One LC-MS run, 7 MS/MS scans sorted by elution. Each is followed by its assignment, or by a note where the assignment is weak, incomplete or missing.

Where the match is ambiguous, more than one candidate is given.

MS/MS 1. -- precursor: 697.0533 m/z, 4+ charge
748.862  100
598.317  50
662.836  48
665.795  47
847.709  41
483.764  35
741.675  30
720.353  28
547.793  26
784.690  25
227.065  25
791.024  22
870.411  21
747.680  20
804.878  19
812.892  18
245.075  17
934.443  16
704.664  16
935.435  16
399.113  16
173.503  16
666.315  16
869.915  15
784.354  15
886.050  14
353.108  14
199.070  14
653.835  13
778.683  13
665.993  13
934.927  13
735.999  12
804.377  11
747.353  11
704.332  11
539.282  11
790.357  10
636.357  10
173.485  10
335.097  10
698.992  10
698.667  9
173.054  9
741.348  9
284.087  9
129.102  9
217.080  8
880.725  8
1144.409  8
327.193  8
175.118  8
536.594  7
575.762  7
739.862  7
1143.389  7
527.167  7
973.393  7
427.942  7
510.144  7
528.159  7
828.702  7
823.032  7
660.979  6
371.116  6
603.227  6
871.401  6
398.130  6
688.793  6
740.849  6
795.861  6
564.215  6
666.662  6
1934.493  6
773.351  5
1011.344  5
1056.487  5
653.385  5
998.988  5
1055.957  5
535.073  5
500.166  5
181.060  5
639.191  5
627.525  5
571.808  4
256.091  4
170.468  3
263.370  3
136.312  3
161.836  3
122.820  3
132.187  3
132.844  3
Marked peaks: 173.054: internal DG, 175.118: y1, 217.080: a2, 227.065: b2-H2O, 245.075: b2, 284.087: b3-H2O, 327.193: y5(2+), 398.130: b4-H2O, 399.113: b4-NH3, 483.764: y8(2+), 527.167: b5-H2O, 528.159: b5-NH3, 539.282: y9-NH3(2+), 547.793: y9(2+), 598.317: y10(2+), 636.357: y5-NH3, 653.385: y5, 653.835: y11-H2O(2+), 662.836: y11(2+), 666.315: y17(3+), 704.664: y18(3+), 720.353: y12(2+), 739.862: y13-H2O(2+), 747.680: y19(3+), 748.862: y13(2+), 804.377: y14-NH3(2+), 804.878: y14-NH3(2+) M+1, 812.892: y14(2+), 828.702: y21(3+), 847.709: y22(3+), 870.411: y15(2+), 886.050: y23(3+), 934.927: y16(2+), 935.435: y16(2+) M+1, 1056.487: y18(2+)
Possible peptides:
1) EDGNEEDKEN(deam)QGDETQGQQPPQRR (confidence 95%)
Precursor mass error: +0.8 ppm
Explained intensity: 55%
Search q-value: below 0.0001
Protein's organism: Mus musculus
Order not fixed by the main ion series: N4-E5, G17-Q19, P20-R23

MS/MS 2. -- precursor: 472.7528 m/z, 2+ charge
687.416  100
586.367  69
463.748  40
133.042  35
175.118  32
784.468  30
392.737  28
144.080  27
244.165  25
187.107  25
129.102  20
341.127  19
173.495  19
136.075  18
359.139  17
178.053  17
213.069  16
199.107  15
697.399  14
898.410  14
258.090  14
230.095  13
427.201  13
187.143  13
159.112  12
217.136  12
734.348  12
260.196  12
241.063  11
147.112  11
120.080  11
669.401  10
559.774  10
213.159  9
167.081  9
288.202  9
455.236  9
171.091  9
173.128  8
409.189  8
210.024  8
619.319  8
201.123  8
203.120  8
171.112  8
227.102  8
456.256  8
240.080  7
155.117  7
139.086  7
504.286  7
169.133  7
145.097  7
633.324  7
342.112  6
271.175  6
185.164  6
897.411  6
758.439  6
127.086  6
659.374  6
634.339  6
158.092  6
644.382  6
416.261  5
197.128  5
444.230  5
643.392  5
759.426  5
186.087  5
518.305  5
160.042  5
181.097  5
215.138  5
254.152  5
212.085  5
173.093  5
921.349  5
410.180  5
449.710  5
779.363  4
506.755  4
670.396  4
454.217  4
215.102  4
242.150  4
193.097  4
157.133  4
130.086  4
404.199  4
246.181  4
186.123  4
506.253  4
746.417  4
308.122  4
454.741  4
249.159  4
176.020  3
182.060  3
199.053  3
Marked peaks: 133.042: a1, 158.092: y1-NH3, 171.112: internal IG, 175.118: y1, 181.097: internal PT-H2O, 186.087: internal GQ, 187.143: internal TI-CO, 197.128: internal TI-H2O, 199.107: internal PT, 215.138: internal TI, 230.095: a2, 240.080: b2-H2O, 242.150: internal QI, 258.090: b2, 271.175: y2-NH3, 288.202: y2, 341.127: b3-H2O, 359.139: b3, 392.737: y7(2+), 416.261: y3, 454.217: b4-H2O, 456.256: y4-NH3, 463.748: precursor-H2O(2+), 586.367: y5, 669.401: y6-H2O, 687.416: y6, 784.468: y7
Possible peptides:
1) C(cam)PTIGQIR (confidence 99%)
Precursor mass error: +0.1 ppm
Explained intensity: 46%
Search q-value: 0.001
Protein's organism: Mus musculus
Order not fixed by the main ion series: I4-G5

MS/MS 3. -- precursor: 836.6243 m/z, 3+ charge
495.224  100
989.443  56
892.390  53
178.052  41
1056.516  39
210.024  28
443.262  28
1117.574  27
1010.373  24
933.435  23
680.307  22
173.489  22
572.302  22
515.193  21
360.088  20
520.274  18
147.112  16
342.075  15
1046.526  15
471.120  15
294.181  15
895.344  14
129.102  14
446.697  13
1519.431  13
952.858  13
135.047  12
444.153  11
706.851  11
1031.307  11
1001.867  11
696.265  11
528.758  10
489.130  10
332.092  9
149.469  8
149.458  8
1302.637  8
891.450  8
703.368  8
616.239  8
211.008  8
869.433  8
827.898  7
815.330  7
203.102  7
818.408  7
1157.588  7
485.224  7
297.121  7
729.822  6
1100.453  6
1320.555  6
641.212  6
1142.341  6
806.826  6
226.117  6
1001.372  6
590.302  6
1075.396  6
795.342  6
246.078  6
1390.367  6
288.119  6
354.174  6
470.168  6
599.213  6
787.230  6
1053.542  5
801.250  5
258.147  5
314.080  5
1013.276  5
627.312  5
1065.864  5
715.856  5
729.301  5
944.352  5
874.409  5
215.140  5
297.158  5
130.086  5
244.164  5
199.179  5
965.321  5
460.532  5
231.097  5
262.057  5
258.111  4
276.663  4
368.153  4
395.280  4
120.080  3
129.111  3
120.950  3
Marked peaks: 120.080: imm(F), 129.102: y1-H2O, 130.086: y1-NH3, 147.112: y1, 203.102: internal TE-CO, 231.097: internal TE, 294.181: y2, 332.092: a3, 342.075: b3-H2O, 360.088: b3, 446.697: y7(2+), 470.168: internal PPDC(cam), 471.120: b4-H2O, 489.130: b4, 495.224: y8(2+), 520.274: y4, 599.213: internal PDC(cam)PE, 680.307: y5, 696.265: internal PPDC(cam)PE, 729.301: y12(2+), 795.342: y6, 806.826: y14-NH3(2+), 815.330: y14(2+), 892.390: y7, 895.344: y15(2+), 944.352: y16-NH3(2+), 952.858: y16(2+), 989.443: y8, 1001.372: y17-H2O(2+), 1001.867: y17-NH3(2+), 1010.373: y17(2+), 1320.555: y11, 1390.367: b12, 1519.431: b13
Possible peptides:
1) C(pyrocam)DTEDDC(cam)GDHSDEPPDC(cam)PEFK (confidence 70%)
2) another sequence or form (confidence 30%)

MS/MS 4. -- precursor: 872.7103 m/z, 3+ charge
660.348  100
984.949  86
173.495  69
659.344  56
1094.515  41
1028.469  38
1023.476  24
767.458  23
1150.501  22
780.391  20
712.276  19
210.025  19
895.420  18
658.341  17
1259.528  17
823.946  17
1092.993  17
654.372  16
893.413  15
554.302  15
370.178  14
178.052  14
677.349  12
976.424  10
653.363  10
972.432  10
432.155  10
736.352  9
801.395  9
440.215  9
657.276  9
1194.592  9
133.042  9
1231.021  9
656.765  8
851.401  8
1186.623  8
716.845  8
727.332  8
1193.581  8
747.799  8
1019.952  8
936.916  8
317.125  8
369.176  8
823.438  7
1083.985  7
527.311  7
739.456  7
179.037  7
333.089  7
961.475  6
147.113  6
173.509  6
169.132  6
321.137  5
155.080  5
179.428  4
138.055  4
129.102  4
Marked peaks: 129.102: a2, 133.042: imm(C(cam)), 317.125: b3, 333.089: internal GC(cam)D, 369.176: internal SPSP, 432.155: b4, 716.845: y12-NH3(2+), 780.391: y6, 895.420: y7, 984.949: y17(2+), 1019.952: y18-NH3(2+), 1023.476: y8, 1028.469: y18(2+), 1083.985: y19-H2O(2+), 1092.993: y19(2+), 1094.515: y9, 1150.501: y20(2+), 1193.581: y10, 1194.592: y10 M+1
Possible peptides:
1) VGC(cam)DESPSPSEQQVAQDTEEVFR plus a sodium ion in place of a proton (+21.982 Da), site not determined (confidence 40%)
2) another sequence or form (confidence 60%)

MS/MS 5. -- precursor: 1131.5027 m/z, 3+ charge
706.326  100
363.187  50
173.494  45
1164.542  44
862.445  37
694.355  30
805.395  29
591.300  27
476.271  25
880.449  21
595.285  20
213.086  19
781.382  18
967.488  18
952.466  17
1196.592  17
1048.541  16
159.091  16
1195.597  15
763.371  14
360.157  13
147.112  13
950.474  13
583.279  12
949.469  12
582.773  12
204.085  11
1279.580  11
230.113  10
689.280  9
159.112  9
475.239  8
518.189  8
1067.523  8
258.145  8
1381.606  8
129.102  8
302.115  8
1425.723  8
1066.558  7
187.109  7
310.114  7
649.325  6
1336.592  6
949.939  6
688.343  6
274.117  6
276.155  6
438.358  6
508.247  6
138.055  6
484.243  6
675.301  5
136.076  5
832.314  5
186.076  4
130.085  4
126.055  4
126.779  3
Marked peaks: 129.102: y1-H2O, 130.085: y1-NH3, 147.112: y1, 159.091: imm(W), 159.112: a2, 187.109: b2, 213.086: internal DP, 230.113: internal TQ, 258.145: y2-H2O, 274.117: internal DW-CO, 276.155: y2, 302.115: internal DW, 310.114: internal GHD, 360.157: internal PDF, 363.187: y3, 475.239: b10-H2O(2+), 476.271: y4, 484.243: b10(2+), 518.189: internal DWDT, 582.773: y10(2+), 583.279: y10(2+) M+1, 591.300: y5, 595.285: b6, 689.280: internal PDFVN(deam)D, 694.355: b7, 706.326: y6, 763.371: b8-H2O, 781.382: b8, 805.395: y7, 862.445: b9-H2O, 880.449: b9, 949.469: b10-H2O, 950.474: b10-H2O M+1, 952.466: y8, 967.488: b10, 1048.541: b11-H2O, 1066.558: b11, 1164.542: y10, 1195.597: b12, 1196.592: b12 M+1, 1279.580: y11
Possible peptides:
1) SVVGHDVSVSVETQGDDWDTDPDFVN(deam)DISEK (confidence 99%)
Precursor mass error: +0.3 ppm
Explained intensity: 83%
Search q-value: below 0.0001
Protein's organism: Mus musculus
Order not fixed by the main ion series: S1-V2, V3-D6, T13-T20, P22-D23

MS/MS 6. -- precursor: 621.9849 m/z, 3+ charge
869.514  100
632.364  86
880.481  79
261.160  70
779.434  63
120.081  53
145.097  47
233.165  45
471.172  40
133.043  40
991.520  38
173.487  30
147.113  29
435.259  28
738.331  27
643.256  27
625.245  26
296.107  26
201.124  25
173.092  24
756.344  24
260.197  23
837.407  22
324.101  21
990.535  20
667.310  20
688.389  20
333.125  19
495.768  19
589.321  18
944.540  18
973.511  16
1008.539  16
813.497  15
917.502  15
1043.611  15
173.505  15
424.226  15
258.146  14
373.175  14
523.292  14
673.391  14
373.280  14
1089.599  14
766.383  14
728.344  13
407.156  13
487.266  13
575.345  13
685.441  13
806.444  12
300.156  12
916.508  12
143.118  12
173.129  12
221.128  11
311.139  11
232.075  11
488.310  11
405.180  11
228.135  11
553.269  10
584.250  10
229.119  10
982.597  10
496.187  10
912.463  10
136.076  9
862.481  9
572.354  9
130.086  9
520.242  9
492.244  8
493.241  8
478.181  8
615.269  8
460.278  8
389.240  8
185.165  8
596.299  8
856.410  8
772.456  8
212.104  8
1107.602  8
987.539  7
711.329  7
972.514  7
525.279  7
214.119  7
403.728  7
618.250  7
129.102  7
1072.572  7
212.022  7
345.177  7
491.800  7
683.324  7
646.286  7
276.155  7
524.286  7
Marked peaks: 120.081: imm(F), 129.102: y1-H2O, 130.086: y1-NH3, 133.043: imm(C(cam)), 136.076: imm(Y), 145.097: a2, 147.113: y1, 173.092: b2, 201.124: internal DI-CO, 228.135: internal VQ, 229.119: internal DI, 232.075: internal AC(cam), 233.165: internal FL-CO, 260.197: y2, 261.160: internal FL, 296.107: internal C(cam)Y-CO, 311.139: internal YF, 324.101: internal C(cam)Y, 333.125: b3, 373.175: internal GSDI, 373.280: y3, 407.156: internal FGSD, 424.226: internal YFL, 471.172: internal C(cam)YF, 478.181: b4-H2O, 488.310: y4, 495.768: y9-H2O(2+), 496.187: b4, 523.292: internal YFLV, 575.345: y5, 625.245: b5-H2O, 632.364: y6, 643.256: b5, 728.344: a6, 738.331: b6-H2O, 756.344: b6, 779.434: y7, 837.407: b7-H2O, 862.481: y8-H2O, 880.481: y8, 990.535: y9-H2O, 991.520: y9-NH3, 1008.539: y9, 1089.599: y10-H2O, 1107.602: y10
Possible peptides:
1) TAC(cam)YFLVQTFGSDIIK isolated at M+1 (confidence 99%)
Explained intensity: 62%
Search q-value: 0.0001
Protein's organism: Mus musculus
Order not fixed by the main ion series: T1-A2

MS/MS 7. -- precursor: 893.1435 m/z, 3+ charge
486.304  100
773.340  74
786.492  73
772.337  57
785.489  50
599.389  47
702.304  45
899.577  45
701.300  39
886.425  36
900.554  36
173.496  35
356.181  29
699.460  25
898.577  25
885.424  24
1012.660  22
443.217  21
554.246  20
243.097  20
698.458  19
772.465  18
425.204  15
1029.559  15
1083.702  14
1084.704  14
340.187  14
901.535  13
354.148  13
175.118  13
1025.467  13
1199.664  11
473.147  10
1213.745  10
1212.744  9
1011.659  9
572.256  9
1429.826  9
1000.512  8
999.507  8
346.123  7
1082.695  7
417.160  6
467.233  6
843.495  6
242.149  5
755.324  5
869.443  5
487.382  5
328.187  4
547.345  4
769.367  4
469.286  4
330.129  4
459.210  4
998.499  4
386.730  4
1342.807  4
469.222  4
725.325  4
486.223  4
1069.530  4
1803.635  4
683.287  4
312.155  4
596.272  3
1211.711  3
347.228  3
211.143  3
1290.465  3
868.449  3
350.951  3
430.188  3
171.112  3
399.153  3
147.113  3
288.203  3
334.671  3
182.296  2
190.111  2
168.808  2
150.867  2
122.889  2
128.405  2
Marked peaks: 147.113: y1, 347.228: y3, 354.148: b3, 386.730: y7(2+), 467.233: b4, 547.345: y5, 596.272: b5, 725.325: b6, 772.465: y7, 843.495: y8, 1025.467: b9, 1029.559: y10, 1199.664: y12
Possible peptides:
1) C(pyrocam)LPLEETQAVLQLGIEGAPQSLSIK (confidence 40%)
2) another sequence or form (confidence 60%)

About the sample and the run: The sample is from Mus musculus. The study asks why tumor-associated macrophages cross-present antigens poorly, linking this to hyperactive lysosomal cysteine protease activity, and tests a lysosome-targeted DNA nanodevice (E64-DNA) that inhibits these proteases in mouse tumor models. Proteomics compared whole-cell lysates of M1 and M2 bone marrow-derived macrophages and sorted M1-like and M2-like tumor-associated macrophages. Cells lysed in 4% sodium deoxycholate, reduced with DTT, alkylated with iodoacetamide, trypsin digested overnight, SDC removed by TFA precipitation, desalted on Oasis HLB µElution plate; LC-MS/MS on Orbitrap Fusion Lumos. The proteins underwent trypsin digestion. Peptides were fragmented with HCD and the spectra were recorded on Orbitrap Fusion Lumos.